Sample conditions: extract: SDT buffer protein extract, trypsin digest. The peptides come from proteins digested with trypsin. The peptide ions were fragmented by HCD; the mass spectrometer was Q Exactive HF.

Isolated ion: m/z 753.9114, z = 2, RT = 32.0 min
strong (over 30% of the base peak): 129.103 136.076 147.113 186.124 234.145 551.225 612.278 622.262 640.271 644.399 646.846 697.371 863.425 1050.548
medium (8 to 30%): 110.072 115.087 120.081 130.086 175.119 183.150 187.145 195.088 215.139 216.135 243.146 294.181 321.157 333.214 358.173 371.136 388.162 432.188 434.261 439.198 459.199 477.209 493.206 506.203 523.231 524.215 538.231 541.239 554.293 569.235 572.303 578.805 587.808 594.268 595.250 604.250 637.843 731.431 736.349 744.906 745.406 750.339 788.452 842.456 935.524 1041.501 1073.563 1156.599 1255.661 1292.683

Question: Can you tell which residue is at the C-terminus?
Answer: K, that is, lysine.

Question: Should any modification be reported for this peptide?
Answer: No, there is none to report.

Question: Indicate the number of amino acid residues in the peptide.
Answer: It has 15 residues.

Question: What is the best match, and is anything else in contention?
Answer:
- LTGGKDFGSPLTVSK, confident

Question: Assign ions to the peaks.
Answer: imm F (120.081); y1-H2O (129.103); y1-NH3 (130.086); y1 (147.113); internal-GK (186.124); a2 (187.145); b2 (215.139); y2-H2O (216.135); y2 (234.145); internal-GGK (243.146); y3 (333.214); internal-GGKD (358.173); y4 (434.261); b6-H2O (554.293); b6 (572.303); b12-H2O++ (578.805); b12++ (587.808); y13-H2O++ (637.843); y6 (644.399); y13++ (646.846); y14++ (697.371); y7 (731.431); p-H2O++ (744.906); p-NH3++ (745.406); y8 (788.452); b9 (863.425); y9 (935.524); y10 (1050.548); b11 (1073.563); b12-H2O (1156.599); b13-H2O (1255.661); y13 (1292.683)

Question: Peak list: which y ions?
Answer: y1, y2, y3, y4, y6, y7, y8, y9, y10, y13 and y14.